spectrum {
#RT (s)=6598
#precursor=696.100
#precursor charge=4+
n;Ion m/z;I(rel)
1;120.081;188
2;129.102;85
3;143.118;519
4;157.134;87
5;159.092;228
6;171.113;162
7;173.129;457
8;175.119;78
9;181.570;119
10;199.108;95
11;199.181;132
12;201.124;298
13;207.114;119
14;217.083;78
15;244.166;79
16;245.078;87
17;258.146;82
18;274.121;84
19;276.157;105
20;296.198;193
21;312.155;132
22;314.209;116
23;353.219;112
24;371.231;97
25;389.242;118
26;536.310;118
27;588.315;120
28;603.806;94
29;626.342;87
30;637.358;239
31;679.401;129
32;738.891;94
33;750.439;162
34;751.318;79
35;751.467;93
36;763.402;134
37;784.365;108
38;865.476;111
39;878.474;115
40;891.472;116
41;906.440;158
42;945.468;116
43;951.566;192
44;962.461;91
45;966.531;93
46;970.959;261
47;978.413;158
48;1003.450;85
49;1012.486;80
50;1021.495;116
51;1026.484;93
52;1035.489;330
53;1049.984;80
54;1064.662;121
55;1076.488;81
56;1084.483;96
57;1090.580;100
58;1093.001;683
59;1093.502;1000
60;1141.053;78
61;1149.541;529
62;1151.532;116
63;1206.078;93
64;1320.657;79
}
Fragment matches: 276.16 (y2), 389.24 (y3), 536.31 (y4), 637.36 (y5), 750.44 (y6), 865.48 (y7), 738.89 (y13^2), 906.44 (y15^2), 970.96 (y16^2), 1035.49 (y17^2), 1093.00 (y18^2), 1149.54 (y19^2), 1206.08 (y20^2), 171.11 (b2), 371.23 (b4), 129.10 (y1-H2O), 258.15 (y2-H2O), 603.81 (y11-NH3^2), 1026.48 (y17-H2O^2), 1084.48 (y18-NH3^2), 353.22 (b4-H2O), 143.12 (a2), 173.13 (int. IS-CO), 201.12 (int. IS), 217.08 (int. TD), 245.08 (int. DE), 296.20 (int. IIS-H2O), 314.21 (int. IIS), 120.08 (Imm-F), 1093.50 (y18^2 iso1)
Top candidate: GIISILDEEC[Cysteinyl]LRPGEATDLTFLEK, probable
Elemental formula: C120H197N29O42S2
Calculated monoisotopic mass: 2780.3612 Da
Intensity explained: 64%
Bond coverage: 14 of 23
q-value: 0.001
From protein: Unconventional myosin-Ic (MYO1C, O00159)
Location: 489-512
Measured neutral mass: 2780.371 Da
Order not shown by the fragments: G1-I2, I3-S4, C10-L11, R12-T17, E23-K24

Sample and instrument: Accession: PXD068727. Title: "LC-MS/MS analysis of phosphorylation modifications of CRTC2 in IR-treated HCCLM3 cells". Origin (species): Homo sapiens. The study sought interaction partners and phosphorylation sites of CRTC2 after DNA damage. Experimental condition: strain: HCCLM3; material: cells; treatment: ionizing irradiation; extract: CRTC2 pull-down, tryptic digest. Proteins were cut into peptides with trypsin. Setup: Orbitrap Eclipse, HCD.